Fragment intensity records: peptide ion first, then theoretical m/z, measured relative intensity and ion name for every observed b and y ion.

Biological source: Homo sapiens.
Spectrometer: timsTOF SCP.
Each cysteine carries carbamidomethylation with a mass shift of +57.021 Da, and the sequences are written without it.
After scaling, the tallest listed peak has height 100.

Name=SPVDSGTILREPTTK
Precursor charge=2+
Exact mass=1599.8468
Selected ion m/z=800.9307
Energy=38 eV
| MZ | intensity [%] | ion |
| :--- | :--- | :--- |
| 399.19 | 100 | b4 |
| 446.26 | 63 | y4 |
| 486.22 | 88 | b5 |
| 575.30 | 86 | y5 |
| 731.40 | 48 | y6 |
| 1115.64 | 71 | y10 |
| 1202.67 | 69 | y11 |

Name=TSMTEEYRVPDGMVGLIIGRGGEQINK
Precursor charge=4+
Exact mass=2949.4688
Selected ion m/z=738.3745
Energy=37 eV
| MZ | intensity [%] | ion |
| :--- | :--- | :--- |
| 261.16 | 6 | y2 |
| 320.13 | 68 | b3 |
| 374.24 | 96 | y3 |
| 451.25 | 12 | y8++ |
| 479.76 | 68 | y9++ |
| 499.72 | 62 | b8++ |
| 502.30 | 100 | y4 |
| 536.30 | 51 | y10++ |
| 550.22 | 61 | b5 |
| 592.84 | 42 | y11++ |
| 677.89 | 99 | y13++ |
| 727.43 | 47 | y14++ |
| 749.32 | 36 | b13++ |
| 792.95 | 66 | y15++ |
| 821.46 | 31 | y16++ |
| 878.97 | 53 | y17++ |
| 927.50 | 68 | y18++ |
| 958.51 | 40 | y9 |
| 998.42 | 29 | b8 |
| 1071.59 | 58 | y10 |
| 1184.67 | 45 | y11 |
| 1453.85 | 39 | y14 |

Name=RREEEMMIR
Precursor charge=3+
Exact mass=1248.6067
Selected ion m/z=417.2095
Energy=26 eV
| MZ | intensity [%] | ion |
| :--- | :--- | :--- |
| 288.20 | 7 | y2 |
| 350.67 | 41 | b5++ |
| 416.19 | 32 | b6++ |
| 419.24 | 34 | y3 |
| 481.71 | 100 | b7++ |
| 547.26 | 39 | y8++ |
| 550.28 | 42 | y4 |
| 679.33 | 30 | y5 |
| 808.37 | 34 | y6 |
| 831.38 | 50 | b6 |
| 937.41 | 20 | y7 |

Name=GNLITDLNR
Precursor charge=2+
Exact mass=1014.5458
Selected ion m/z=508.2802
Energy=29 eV
| MZ | intensity [%] | ion |
| :--- | :--- | :--- |
| 285.16 | 30 | b3 |
| 402.25 | 77 | y3 |
| 517.27 | 36 | y4 |
| 618.32 | 100 | y5 |
| 731.40 | 35 | y6 |
| 844.49 | 31 | y7 |

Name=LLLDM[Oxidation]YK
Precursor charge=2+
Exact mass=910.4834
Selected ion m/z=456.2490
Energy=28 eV
| MZ | intensity [%] | ion |
| :--- | :--- | :--- |
| 227.18 | 80 | b2 |
| 310.18 | 91 | y2 |
| 572.24 | 100 | y4 |
| 685.32 | 70 | y5 |
| 798.41 | 72 | y6 |

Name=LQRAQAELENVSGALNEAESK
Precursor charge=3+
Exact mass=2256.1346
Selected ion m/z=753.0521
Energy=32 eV
| MZ | intensity [%] | ion |
| :--- | :--- | :--- |
| 234.14 | 36 | y2 |
| 398.25 | 29 | b3 |
| 399.22 | 41 | b7++ |
| 434.22 | 44 | y4 |
| 455.76 | 44 | b8++ |
| 503.25 | 33 | y10++ |
| 520.28 | 35 | b9++ |
| 552.78 | 19 | y11++ |
| 563.27 | 37 | y5 |
| 577.30 | 75 | b10++ |
| 597.35 | 41 | b5 |
| 626.84 | 100 | b11++ |
| 668.38 | 34 | b6 |
| 670.35 | 38 | b12++ |
| 677.31 | 26 | y6 |
| 698.86 | 48 | b13++ |
| 730.86 | 47 | y14++ |
| 734.38 | 31 | b14++ |
| 790.39 | 30 | y7 |
| 797.43 | 47 | b7 |
| 830.90 | 18 | y16++ |
| 861.43 | 33 | y8 |
| 910.51 | 15 | b8 |
| 918.45 | 52 | y9 |
| 1005.48 | 42 | y10 |
| 1039.55 | 25 | b9 |
| 1104.55 | 17 | y11 |
| 1153.60 | 23 | b10 |
| 1218.60 | 30 | y12 |
| 1252.66 | 8 | b11 |
| 1347.64 | 18 | y13 |

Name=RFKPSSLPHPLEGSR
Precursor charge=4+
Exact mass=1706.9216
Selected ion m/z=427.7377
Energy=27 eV
| MZ | intensity [%] | ion |
| :--- | :--- | :--- |
| 304.18 | 42 | b2 |
| 319.17 | 87 | y3 |
| 352.20 | 18 | b6++ |
| 398.21 | 45 | y7++ |
| 408.74 | 67 | b7++ |
| 432.27 | 75 | b3 |
| 446.74 | 54 | y8++ |
| 448.22 | 51 | y4 |
| 457.27 | 100 | b8++ |
| 525.80 | 44 | b9++ |
| 561.30 | 85 | y5 |
| 590.31 | 6 | y11++ |
| 616.36 | 41 | b5 |
| 658.35 | 55 | y6 |
| 703.39 | 23 | b6 |
| 795.41 | 31 | y7 |
| 816.47 | 34 | b7 |
| 892.46 | 27 | y8 |
| 913.53 | 5 | b8 |

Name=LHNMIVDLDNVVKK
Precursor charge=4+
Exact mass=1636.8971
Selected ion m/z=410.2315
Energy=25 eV
| MZ | intensity [%] | ion |
| :--- | :--- | :--- |
| 251.15 | 83 | b2 |
| 275.21 | 71 | y2 |
| 365.19 | 42 | b3 |
| 374.28 | 12 | y3 |
| 465.77 | 100 | y8++ |
| 473.34 | 73 | y4 |
| 496.23 | 17 | b4 |
| 515.30 | 78 | y9++ |
| 587.39 | 38 | y5 |
| 609.32 | 42 | b5 |
| 694.38 | 56 | y12++ |
| 702.41 | 62 | y6 |
| 815.50 | 56 | y7 |
| 930.53 | 15 | y8 |

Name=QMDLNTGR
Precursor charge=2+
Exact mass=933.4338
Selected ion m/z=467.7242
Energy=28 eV
| MZ | intensity [%] | ion |
| :--- | :--- | :--- |
| 232.14 | 61 | y2 |
| 333.19 | 100 | y3 |
| 375.13 | 60 | b3 |
| 447.23 | 99 | y4 |
| 560.32 | 78 | y5 |
| 675.34 | 68 | y6 |
| 806.38 | 61 | y7 |